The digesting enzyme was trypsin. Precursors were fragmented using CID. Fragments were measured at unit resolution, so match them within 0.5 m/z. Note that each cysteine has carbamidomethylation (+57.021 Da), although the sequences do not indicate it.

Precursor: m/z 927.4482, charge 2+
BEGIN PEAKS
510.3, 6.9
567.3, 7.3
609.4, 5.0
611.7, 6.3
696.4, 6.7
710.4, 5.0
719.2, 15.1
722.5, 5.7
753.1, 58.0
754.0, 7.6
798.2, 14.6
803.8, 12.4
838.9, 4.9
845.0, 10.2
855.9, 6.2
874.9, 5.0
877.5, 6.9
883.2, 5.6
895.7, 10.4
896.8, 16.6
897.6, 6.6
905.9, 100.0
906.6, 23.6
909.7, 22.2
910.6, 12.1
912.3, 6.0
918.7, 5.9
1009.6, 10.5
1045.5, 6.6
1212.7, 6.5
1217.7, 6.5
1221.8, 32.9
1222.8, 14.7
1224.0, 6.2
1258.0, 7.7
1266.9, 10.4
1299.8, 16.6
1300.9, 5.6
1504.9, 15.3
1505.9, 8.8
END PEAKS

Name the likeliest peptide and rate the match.
[Carbamyl]-TDGTHSETFIIVSFEK - high, 85%

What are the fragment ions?
  753.1 b7-H2O
  1299.8 y11
  719.2 y12(2+)
  798.2 y14(2+)
  754.0 b7-H2O+i
  510.3 y4
  1212.7 y10
  1217.7 a11
  722.5 y6
  1300.9 y11+i
  609.4 y5